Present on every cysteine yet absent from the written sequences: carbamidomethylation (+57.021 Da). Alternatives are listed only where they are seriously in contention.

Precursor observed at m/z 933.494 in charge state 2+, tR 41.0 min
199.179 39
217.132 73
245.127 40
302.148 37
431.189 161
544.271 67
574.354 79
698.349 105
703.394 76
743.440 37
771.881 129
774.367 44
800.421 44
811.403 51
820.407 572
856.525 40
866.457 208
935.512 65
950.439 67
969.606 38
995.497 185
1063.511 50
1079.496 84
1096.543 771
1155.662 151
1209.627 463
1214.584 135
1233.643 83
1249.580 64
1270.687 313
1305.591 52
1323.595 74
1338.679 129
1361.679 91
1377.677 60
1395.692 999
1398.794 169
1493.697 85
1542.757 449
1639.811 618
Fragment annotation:
574.354,y5
703.394,y6
866.457,y7
995.497,y8
1096.543,y9
1209.627,y10
1338.679,y11
1395.692,y12
698.349,y12++
1542.757,y13
771.881,y13++
1639.811,y14
820.407,y14++
1377.677,y12-H2O
811.403,y14-H2O++
199.179,a2
217.132,internal PF-CO
245.127,internal PF
302.148,internal PFG
431.189,internal PFGE
544.271,internal PFGEI
Proposed peptide: IIPFGEITEYEKEGLK (confidence 99%)
PTMs: none
Molecular formula: C87H136N18O27
Intensity explained: 76%
Bonds covered: 10 of 15
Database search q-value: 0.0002
Observed mass: 1864.973 Da

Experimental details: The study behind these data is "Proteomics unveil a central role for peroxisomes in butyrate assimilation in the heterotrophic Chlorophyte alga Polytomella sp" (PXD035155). The sample was prepared from Polytomella sp. SAG 198.80. Conditions of this sample: strain: SAG 198.80; material: cells; medium: HAP medium with acetate (1 gC/L); time: exponential growth phase. Proteolysis: trypsin. The data come from Q Exactive HF.